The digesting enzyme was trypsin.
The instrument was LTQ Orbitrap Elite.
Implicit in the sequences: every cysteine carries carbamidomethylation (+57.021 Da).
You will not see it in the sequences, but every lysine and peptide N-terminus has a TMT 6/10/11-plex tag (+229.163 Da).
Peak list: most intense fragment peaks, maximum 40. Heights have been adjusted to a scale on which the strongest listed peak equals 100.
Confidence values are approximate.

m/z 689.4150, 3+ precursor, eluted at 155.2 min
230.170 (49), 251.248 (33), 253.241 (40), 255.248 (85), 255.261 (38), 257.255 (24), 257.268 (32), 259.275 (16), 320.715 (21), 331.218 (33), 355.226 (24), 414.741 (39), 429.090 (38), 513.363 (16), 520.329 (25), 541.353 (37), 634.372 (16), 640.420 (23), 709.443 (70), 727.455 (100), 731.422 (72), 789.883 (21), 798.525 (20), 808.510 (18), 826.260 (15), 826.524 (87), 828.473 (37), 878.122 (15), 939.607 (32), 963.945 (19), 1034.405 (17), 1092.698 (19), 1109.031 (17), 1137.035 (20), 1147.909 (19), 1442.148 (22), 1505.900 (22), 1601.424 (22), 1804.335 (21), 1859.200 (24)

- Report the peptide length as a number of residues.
  The peptide has 16 residues.

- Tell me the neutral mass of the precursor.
  2065.223 Da = 3 × (m/z − 1.00728).

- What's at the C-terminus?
  That is lysine (K).

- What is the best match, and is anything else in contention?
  {"TPLVSVLLEGPPNSGK": "99%"}

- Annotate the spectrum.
  230.17 [intact tag] | 331.22 [b1] | 414.74 [y6(2+)] | 513.36 [a3] | 520.33 [y3] | 541.35 [b3] | 634.37 [y4] | 640.42 [b4] | 709.44 [b5-18] | 727.46 [b5] | 731.42 [y5] | 798.53 [a6] | 808.51 [b6-18] | 826.52 [b6] | 828.47 [y6] | 939.61 [b7]